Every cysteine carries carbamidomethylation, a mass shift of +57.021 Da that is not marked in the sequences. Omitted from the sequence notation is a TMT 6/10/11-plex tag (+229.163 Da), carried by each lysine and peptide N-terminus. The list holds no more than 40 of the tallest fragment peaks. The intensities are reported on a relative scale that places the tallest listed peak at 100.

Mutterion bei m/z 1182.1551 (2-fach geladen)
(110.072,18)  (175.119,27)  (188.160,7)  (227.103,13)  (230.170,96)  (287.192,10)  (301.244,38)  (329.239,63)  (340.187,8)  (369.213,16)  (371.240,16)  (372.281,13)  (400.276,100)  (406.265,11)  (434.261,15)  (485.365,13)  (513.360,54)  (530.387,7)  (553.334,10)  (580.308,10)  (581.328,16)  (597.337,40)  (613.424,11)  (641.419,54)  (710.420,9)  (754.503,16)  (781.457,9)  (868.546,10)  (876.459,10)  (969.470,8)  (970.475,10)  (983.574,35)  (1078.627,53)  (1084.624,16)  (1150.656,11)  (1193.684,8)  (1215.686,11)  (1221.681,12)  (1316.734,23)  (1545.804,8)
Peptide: VAIQLNDTHPSLAIPELM(+15.99)R
How sure: 45%
Neutral mass: 2362.296 Da
Peak assignments:
110.07 → H immonium
175.12 → y1
227.10 → internal PE
230.17 → whole tag
301.24 → a1
329.24 → b1
340.19 → internal IPE
369.21 → internal PSLA
371.24 → y3-64
372.28 → a2
400.28 → b2
485.37 → a3
513.36 → b3
597.34 → y5-64
613.42 → a4
641.42 → b4
710.42 → y6-64
754.50 → b5
781.46 → y7-64
868.55 → b6
983.57 → b7
1078.63 → y10-64
1084.62 → b8
1193.68 → a9
1215.69 → y11-64
1221.68 → b9
1316.73 → y12-64
1545.80 → y14-64

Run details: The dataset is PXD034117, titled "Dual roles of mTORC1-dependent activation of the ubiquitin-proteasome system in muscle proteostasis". Sample: Mus musculus. Recorded for this sample: material: skeletal muscle. Protease used: trypsin. MS used: Q Exactive HF.